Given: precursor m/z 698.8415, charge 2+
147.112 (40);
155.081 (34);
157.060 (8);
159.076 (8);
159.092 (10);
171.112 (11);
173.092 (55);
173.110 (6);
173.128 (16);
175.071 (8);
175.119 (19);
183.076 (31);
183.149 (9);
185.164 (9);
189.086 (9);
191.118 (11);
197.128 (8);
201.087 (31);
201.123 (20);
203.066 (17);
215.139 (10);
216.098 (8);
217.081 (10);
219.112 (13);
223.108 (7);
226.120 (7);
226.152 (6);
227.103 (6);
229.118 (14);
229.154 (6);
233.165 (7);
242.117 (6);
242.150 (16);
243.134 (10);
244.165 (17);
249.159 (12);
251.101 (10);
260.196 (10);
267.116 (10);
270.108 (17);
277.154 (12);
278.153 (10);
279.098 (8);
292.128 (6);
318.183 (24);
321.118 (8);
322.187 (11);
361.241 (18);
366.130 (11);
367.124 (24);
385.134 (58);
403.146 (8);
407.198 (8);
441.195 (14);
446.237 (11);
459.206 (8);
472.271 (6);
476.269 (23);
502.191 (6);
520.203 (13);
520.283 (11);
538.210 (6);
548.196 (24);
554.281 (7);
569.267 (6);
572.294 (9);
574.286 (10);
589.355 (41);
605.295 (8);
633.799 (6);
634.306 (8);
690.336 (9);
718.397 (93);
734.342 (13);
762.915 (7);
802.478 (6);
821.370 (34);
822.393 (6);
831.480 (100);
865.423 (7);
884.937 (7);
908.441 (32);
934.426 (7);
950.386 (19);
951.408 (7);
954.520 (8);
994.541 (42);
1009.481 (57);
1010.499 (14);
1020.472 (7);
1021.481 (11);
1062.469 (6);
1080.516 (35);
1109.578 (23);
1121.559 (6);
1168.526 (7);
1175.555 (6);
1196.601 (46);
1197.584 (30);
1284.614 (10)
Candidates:
#1 EASDYLELDTIK (confidence 99%)
Modified residues: none | Molecular formula: C61H97N13O24 | Calculated monoisotopic mass: 1395.6769 Da | Protein: Endoplasmin (Hsp90b1, G3HQM6) | Protein positions: 254-265 | Organism: Cricetulus griseus | Precursor neutral mass: 1395.668 Da | Cleavage: one end was not made by the enzyme
Annotation: 831.480 -> y7, 718.397 -> y6, 385.134 -> b4-H2O, 173.092 -> a2, 1196.601 -> y10, 994.541 -> y8, 589.355 -> y5, 147.112 -> y1, 201.087 -> b2, 183.076 -> b2-H2O, 548.196 -> b5-H2O, 476.269 -> y4, 1109.578 -> y9, 201.123 -> int. LD-CO, 361.241 -> y3, 203.066 -> int. SD, 270.108 -> b3-H2O, 229.118 -> int. LD, 277.154 -> int. YL, 249.159 -> int. YL-CO, 366.130 -> int. SDY, 217.081 -> int. DT, 243.134 -> int. LE, 260.196 -> y2, 251.101 -> int. DY-CO, 215.139 -> int. TI, 189.086 -> int. DT-CO, 690.336 -> prec-NH3^2, 175.071 -> int. SD-CO, 159.076 -> int. AS, 197.128 -> int. TI-H2O, 459.206 -> int. ELDT, 279.098 -> int. DY, 403.146 -> b4

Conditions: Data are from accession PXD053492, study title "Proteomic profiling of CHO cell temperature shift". Species: Cricetulus griseus. The proteins were cleaved with trypsin. Instrument and fragmentation method: Orbitrap Eclipse, HCD.